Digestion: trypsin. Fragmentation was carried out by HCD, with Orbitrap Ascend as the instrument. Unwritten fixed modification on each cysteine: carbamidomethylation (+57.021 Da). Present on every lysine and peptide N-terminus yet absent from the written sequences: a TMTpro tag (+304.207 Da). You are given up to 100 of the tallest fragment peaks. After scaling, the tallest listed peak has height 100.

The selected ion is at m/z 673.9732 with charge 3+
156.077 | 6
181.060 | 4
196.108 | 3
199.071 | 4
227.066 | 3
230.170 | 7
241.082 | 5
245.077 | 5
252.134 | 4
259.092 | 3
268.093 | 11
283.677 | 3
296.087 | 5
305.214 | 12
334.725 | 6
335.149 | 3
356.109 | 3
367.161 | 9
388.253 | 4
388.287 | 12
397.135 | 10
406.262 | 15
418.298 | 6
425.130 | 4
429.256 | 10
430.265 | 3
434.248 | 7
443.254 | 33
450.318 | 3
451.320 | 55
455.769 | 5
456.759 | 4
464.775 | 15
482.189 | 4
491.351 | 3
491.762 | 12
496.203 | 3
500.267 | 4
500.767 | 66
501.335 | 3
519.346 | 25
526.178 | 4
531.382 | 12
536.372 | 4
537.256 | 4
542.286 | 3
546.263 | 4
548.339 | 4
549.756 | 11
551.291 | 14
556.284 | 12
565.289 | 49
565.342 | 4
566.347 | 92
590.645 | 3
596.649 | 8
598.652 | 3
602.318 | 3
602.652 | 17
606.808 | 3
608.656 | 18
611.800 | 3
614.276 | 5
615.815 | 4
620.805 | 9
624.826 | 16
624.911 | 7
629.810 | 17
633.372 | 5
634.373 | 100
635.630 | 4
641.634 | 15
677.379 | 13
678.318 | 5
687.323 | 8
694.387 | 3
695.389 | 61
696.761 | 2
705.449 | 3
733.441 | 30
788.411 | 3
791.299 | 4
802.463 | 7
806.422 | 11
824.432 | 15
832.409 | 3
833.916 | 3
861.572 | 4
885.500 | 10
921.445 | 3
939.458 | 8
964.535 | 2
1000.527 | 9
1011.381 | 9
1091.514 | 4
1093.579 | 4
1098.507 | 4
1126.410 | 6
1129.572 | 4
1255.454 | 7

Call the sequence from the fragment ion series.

At charge 3+, a precursor m/z of 673.9732 gives a neutral mass of 2018.898 Da.

Reading from the C-terminal end, the y series starts at water plus a proton (19.018):
y1 451.320: +432.302 = K(+304.21)
y2 566.347: +115.027 = D
y3 695.389: +129.042 = E
y4 824.432: +129.043 = E
y5 939.458: +115.026 = D
Remainder from the last y ion to MH+: 1080.45 = a gap (residues unknown)

b series from the N-terminal end, starting value H+ (1.007):
b1 406.262: +405.255 = T with the terminal +304.21
b2 519.346: +113.084 = L/I
b3 634.373: +115.027 = D
b4 733.441: +99.068 = V

The complement of y 939.458 lies 348.01 from b 733.441: a gap (residues unknown)

Reading, N- to C-terminus: TLDV[348.01]DEEDK (unresolved stretches are given as masses). Any L could be I.

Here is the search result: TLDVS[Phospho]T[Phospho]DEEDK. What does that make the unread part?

The gap of 348.01 is S[Phospho]T[Phospho], calculated 348.012.
Calculated mass 2018.898 Da; observed 2018.898 Da.

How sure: near certain, 99%
Peak identities: 451.320 (y_1+ +K) | 566.347 (y_2+ +D) | 283.677 (y_2++) | 695.389 (y_3+ +E) | 824.432 (y_4+ +E) | 939.458 (y_5+ +D) | 406.262 (b_1+ +T) | 519.346 (b_2+ +L) | 634.373 (b_3+ +D) | 733.441 (b_4+ +V) | 548.339 (y_2-H2O+) | 677.379 (y_3-H2O+) | 806.422 (y_4-H2O+) | 921.445 (y_5-H2O+) | 501.335 (b_2-H2O+) | 802.463 (b_5-H3PO4+) | 1098.507 (b_7-H3PO4+) | 491.351 (a_2+) | 705.449 (a_4+) | 227.066 (int. DE-H2O) | 241.082 (int. EE-H2O) | 245.077 (int. DE) | 259.092 (int. EE) | 305.214 (tag ion)